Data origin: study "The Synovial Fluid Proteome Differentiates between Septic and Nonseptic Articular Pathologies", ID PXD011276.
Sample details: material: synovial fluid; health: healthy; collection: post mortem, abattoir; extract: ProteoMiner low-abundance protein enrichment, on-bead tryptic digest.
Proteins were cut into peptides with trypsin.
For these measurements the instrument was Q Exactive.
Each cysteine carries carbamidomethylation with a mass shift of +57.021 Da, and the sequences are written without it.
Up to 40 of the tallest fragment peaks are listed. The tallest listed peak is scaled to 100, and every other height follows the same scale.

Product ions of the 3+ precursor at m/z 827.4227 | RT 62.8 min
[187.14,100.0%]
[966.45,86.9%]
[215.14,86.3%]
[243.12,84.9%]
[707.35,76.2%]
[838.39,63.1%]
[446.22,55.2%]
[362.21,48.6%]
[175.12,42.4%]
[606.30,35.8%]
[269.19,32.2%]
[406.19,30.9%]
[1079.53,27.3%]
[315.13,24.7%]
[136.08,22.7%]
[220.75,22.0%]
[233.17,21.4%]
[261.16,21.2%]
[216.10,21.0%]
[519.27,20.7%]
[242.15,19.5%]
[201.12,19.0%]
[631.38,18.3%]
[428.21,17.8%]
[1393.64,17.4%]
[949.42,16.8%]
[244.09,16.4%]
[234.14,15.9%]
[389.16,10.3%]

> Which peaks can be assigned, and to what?
a2 at 187.14; y8 at 966.45; b2 at 215.14; y6 at 707.35; y7 at 838.39; b3 at 362.21; y1 at 175.12; y5 at 606.30; y3 at 406.19; y9 at 1079.53; internal QAD at 315.13; internal LF-CO at 233.17; internal LF at 261.16; internal TN at 216.10; y4 at 519.27; internal LQ at 242.15; internal VT at 201.12; b6 at 631.38; internal LQAD at 428.21; y12 at 1393.64; y8-NH3 at 949.42; internal DQ at 244.09; y3-NH3 at 389.16

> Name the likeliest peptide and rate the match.
1. TLFLGVTNLQADQIQMTSLCAR [90%]

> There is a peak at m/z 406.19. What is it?
m/z 406.19 is labelled y3, which refers to the last 3 residues (CAR), charge 1+.

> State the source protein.
Collagen alpha-1(XIV) chain (COL14A1, A0A9L0RD15), residues 917 to 938.

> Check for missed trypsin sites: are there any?
No, none.